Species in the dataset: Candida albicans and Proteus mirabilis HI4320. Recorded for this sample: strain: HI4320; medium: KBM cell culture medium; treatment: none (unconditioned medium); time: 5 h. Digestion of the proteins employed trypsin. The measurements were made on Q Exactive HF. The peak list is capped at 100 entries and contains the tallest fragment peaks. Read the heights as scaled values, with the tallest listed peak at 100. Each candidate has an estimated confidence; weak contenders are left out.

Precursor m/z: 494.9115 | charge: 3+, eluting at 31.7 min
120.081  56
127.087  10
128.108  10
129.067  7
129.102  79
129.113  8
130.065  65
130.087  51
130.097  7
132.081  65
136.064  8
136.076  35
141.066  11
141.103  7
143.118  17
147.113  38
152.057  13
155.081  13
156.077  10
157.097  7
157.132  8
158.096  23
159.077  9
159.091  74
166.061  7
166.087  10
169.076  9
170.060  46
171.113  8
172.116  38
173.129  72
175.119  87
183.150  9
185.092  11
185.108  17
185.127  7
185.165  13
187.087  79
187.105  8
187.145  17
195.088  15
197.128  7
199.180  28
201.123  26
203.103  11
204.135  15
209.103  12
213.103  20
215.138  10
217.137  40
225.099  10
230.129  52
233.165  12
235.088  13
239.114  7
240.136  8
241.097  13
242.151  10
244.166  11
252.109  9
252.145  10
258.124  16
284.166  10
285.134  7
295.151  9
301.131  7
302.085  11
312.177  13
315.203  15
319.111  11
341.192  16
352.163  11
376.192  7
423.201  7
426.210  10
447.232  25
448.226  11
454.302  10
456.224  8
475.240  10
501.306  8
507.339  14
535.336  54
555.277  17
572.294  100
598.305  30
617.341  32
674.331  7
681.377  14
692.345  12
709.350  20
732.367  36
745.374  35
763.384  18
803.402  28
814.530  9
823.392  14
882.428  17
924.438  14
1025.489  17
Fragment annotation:
immonium R: 129.113
immonium Y: 136.076
immonium W: 159.091
y1: 175.119
a2: 230.129
b2: 258.124
y2-NH3: 295.151
y2: 312.177
b8²⁺: 456.224
y3: 475.240
y4: 572.294
y5: 709.350
y6: 823.392
y7: 924.438
y8: 1025.489
Matches:
* AWSITTNHPYHR - 98%
Matched intensity: 23% | Cleavages seen: 9 of 11 | Source protein: Ribosomal RNA large subunit methyltransferase H (rlmH, B4EV08) | Taxon: Proteus mirabilis | Measured neutral mass: 1481.713 Da | Stretches of unproven order: A1-W2, S3-I4